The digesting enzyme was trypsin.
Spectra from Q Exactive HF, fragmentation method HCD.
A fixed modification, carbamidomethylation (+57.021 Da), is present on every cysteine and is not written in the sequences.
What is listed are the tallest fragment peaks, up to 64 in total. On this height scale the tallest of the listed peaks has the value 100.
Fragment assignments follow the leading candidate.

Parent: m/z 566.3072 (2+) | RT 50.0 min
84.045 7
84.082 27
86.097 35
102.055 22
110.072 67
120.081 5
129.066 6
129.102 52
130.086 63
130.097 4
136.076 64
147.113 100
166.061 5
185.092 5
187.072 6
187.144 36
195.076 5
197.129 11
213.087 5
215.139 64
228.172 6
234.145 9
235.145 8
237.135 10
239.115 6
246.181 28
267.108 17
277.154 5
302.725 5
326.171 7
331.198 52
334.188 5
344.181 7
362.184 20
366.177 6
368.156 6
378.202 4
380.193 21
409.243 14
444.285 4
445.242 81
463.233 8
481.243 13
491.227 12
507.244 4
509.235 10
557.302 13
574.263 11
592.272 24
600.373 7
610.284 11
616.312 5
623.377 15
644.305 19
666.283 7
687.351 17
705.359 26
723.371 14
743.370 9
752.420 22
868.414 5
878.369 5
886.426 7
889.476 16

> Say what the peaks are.
  147.113 y1 +K
  246.181 y2 +V
  409.243 y3 +Y
  623.377 y5 +TL
  752.420 y6 +E
  889.476 y7 +H
  445.242 y7++
  380.193 b3 +EIH
  509.235 b4 +E
  610.284 b5 +T
  723.371 b6 +L
  362.184 b6++
  886.426 b7 +Y
  129.102 y1-H2O
  130.086 y1-NH3
  228.172 y2-H2O
  491.227 b4-H2O
  592.272 b5-H2O
  705.359 b6-H2O
  868.414 b7-H2O
  102.055 a1
  215.139 a2
  481.243 a4
  557.302 parent-H2O++
  239.115 int. HE-CO
  267.108 int. HE
  277.154 int. LY
  326.171 int. ETL-H2O
  344.181 int. ETL
  368.156 int. HET
  378.202 int. TLY
  507.244 int. ETLY
  84.045 E-H2O immonium
  84.082 K-NH3 immonium
  86.097 L/I immonium
  110.072 H immonium
  136.076 Y immonium

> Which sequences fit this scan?
EIHETLYVK
Confidence: 99%
Lower-ranked matches: none
Probable second peptide in the scan: VHENGEETAEGVIPSK [z=3] - y2 234.145, b2 237.135, y3 331.198, b3 366.177, y4 444.285, y6 600.373, b6 666.283